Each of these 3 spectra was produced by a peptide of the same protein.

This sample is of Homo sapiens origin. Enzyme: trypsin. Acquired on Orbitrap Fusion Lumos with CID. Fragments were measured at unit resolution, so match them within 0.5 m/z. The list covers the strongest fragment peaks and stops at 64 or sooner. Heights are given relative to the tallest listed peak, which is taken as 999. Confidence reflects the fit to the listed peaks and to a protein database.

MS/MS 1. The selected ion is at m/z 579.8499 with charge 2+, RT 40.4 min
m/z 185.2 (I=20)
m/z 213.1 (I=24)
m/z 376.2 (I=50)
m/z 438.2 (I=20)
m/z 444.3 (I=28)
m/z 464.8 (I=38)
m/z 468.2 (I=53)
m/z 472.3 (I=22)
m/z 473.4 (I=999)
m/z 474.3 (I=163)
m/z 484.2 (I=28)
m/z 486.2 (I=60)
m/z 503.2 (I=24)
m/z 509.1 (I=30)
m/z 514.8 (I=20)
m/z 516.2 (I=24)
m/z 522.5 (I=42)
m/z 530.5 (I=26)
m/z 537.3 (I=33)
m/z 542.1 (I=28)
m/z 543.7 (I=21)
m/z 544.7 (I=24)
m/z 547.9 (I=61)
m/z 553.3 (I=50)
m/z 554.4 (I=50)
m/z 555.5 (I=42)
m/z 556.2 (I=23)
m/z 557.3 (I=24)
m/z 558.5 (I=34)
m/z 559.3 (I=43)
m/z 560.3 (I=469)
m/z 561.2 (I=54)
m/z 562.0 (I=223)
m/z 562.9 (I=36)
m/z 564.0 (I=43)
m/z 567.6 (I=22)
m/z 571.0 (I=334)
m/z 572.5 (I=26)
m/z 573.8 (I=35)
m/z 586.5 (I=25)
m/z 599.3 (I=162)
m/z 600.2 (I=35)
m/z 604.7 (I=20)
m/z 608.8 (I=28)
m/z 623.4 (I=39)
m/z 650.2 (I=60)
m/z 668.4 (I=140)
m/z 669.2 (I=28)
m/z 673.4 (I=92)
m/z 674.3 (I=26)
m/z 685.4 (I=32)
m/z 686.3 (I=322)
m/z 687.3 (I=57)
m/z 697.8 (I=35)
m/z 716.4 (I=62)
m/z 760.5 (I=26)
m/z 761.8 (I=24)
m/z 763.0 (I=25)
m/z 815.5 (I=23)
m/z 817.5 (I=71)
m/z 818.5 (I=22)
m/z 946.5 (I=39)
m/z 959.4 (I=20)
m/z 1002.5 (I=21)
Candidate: VIEGSLSPK[TMT6plex] - almost certain, 99%
Labelled peaks: a2 at 185.2 | b2 at 213.1 | y1 at 376.2 | b5-H2O at 468.2 | y2 at 473.4 | y2 13C at 474.3 | b5 at 486.2 | y3 at 560.3 | y3 13C at 561.2 | precursor-H2O^2+ at 571.0 | b6 at 599.3 | b6 13C at 600.2 | b7-H2O at 668.4 | b7-H2O 13C at 669.2 | y4 at 673.4 | y4 13C at 674.3 | b7 at 686.3 | b7 13C at 687.3 | y5 at 760.5 | y6 at 817.5 | y6 13C at 818.5 | y7 at 946.5

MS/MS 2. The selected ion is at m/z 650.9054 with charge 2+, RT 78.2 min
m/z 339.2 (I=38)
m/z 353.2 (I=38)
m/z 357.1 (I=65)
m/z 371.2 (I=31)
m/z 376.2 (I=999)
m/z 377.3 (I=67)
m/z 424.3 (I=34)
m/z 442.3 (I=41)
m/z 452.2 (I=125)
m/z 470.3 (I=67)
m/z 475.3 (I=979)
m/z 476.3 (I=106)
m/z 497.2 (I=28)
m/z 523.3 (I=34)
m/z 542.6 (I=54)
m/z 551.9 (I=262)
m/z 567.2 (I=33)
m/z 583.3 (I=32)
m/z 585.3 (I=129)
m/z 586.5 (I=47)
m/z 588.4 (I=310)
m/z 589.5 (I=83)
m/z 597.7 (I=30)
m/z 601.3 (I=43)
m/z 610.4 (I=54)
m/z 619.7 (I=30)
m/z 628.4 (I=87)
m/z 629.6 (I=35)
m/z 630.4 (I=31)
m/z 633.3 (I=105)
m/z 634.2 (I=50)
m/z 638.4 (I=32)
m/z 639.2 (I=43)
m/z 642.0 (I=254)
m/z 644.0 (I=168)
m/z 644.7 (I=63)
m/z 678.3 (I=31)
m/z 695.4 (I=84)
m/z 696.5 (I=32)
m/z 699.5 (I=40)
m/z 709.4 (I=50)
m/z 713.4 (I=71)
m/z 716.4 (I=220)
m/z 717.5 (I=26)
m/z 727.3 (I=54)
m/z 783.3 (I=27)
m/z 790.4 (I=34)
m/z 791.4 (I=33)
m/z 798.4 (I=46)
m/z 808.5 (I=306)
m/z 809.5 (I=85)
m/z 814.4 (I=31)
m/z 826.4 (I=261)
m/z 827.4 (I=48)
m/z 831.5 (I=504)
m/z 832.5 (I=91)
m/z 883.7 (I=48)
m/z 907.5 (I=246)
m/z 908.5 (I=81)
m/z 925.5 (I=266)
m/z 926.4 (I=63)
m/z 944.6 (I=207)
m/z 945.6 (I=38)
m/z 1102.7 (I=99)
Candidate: VVGTIDQLVK[TMT6plex] - almost certain, 99%
Labelled peaks: b4-H2O at 339.2 | b4 at 357.1 | y1 at 376.2 | y1 13C at 377.3 | a5 at 442.3 | b5-H2O at 452.2 | b5 at 470.3 | y2 at 475.3 | y2 13C at 476.3 | y7^2+ at 523.3 | y8^2+ at 551.9 | b6-H2O at 567.2 | b6 at 585.3 | y3 at 588.4 | y3 13C at 589.5 | y9^2+ at 601.3 | precursor-H2O^2+ at 642.0 | b7-H2O at 695.4 | b7-H2O 13C at 696.5 | y4-NH3 at 699.5 | b7 at 713.4 | y4 at 716.4 | y4 13C at 717.5 | a8 at 798.4 | b8-H2O at 808.5 | b8-H2O 13C at 809.5 | y5-NH3 at 814.4 | b8 at 826.4 | b8 13C at 827.4 | y5 at 831.5 | y5 13C at 832.5 | b9-H2O at 907.5 | b9 at 925.5 | b9 13C at 926.4 | y6 at 944.6 | y6 13C at 945.6 | y8 at 1102.7

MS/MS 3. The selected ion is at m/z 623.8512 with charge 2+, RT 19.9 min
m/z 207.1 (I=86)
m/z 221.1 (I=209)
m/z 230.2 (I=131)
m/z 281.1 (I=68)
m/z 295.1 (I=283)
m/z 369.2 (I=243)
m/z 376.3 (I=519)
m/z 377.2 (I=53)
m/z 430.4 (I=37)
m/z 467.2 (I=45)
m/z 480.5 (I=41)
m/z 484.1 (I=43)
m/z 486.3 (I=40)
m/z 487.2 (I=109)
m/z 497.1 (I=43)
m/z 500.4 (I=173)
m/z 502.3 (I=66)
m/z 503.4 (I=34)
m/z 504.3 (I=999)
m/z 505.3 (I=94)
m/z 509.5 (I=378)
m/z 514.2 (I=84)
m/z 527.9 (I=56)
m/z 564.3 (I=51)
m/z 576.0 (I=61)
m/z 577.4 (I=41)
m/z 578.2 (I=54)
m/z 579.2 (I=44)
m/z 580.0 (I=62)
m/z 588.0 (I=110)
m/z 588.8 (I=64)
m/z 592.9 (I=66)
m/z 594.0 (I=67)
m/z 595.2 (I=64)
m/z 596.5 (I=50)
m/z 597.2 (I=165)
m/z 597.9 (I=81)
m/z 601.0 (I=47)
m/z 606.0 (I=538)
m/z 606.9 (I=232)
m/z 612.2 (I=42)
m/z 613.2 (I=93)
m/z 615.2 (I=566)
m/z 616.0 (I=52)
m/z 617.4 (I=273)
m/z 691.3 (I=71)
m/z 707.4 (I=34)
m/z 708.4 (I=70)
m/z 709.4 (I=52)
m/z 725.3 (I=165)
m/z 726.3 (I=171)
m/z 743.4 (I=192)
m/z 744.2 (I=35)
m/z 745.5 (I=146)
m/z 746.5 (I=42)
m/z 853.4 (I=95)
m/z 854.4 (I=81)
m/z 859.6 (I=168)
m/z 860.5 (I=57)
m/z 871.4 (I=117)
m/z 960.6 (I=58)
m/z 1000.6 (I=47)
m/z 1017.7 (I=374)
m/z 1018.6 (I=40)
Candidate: TQGTNQIQK[TMT6plex] - almost certain, 99%
Labelled peaks: b2 at 230.2 | y1 at 376.3 | y1 13C at 377.2 | y5^2+ at 430.4 | y2-H2O at 486.3 | y2-NH3 at 487.2 | y7-H2O^2+ at 500.4 | b5 at 502.3 | y2 at 504.3 | y2 13C at 505.3 | y7^2+ at 509.5 | b6-H2O at 612.2 | b6-NH3 at 613.2 | precursor-H2O^2+ at 615.2 | y3 at 617.4 | b7-H2O at 725.3 | b7-NH3 at 726.3 | b7 at 743.4 | b7 13C at 744.2 | y4 at 745.5 | y4 13C at 746.5 | b8-H2O at 853.4 | y5 at 859.6 | y5 13C at 860.5 | b8 at 871.4 | y6 at 960.6 | y7-NH3 at 1000.6 | y7 at 1017.7 | y7 13C at 1018.6

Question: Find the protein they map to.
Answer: SURP and G-patch domain-containing protein 2 (SUGP2, Q8IX01).

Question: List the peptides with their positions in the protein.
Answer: TQGTNQIQK (265-273), VVGTIDQLVK (586-595), VIEGSLSPK (597-605).

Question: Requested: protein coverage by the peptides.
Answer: Together they cover 28 out of 1082 residues (3%).